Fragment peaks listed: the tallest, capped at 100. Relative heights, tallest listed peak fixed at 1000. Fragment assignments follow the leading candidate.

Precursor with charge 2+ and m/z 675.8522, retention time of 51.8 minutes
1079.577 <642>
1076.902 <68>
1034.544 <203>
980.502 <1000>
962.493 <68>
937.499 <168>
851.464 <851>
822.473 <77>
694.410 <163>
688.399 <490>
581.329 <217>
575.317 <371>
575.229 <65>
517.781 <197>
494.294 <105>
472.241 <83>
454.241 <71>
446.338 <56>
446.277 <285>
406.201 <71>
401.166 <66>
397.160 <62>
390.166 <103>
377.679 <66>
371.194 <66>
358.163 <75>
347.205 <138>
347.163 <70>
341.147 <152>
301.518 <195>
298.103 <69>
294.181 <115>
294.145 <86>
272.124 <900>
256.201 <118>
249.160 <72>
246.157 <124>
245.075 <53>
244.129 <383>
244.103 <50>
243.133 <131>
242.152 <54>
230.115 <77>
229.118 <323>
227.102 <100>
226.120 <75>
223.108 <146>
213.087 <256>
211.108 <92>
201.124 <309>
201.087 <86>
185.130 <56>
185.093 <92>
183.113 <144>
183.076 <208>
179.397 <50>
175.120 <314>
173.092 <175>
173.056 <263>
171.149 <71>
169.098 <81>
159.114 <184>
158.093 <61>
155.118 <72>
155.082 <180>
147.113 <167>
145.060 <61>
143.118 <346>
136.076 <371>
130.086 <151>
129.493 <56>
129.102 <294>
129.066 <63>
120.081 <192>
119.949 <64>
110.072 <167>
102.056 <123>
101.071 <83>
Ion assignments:
175.120,y1 +R
246.157,y2 +A
347.205,y3 +T
446.277,y4 +V
575.317,y5 +E
688.399,y6 +L
851.464,y7 +Y
980.502,y8 +E
1079.577,y9 +V
173.056,b2 +DG
272.124,b3 +V
371.194,b4 +V
158.093,y1-NH3
962.493,y8-H2O
145.060,a2
244.129,a3
155.082,internal-TA-H2O
173.092,internal-TA
183.113,internal-VT-H2O
201.124,internal-VT
211.108,internal-VE-H2O
229.118,internal-VE
243.133,internal-LE
406.201,internal-EYL
102.056,imm E
136.076,imm Y
Peptide candidates:
1. DGVVEYLEVTAR	99%
Chemical formula: C59H95N15O21; Precursor mass error: +5.3 ppm; Matched intensity: 57%; Residues whose order the peaks leave open: D1-G2

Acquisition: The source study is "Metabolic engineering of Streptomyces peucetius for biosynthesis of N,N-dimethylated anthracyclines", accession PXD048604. Organism: Streptomyces peucetius subsp. caesius. Digestion was done with trypsin. Fragmentation by HCD; spectra measured on Q Exactive HF.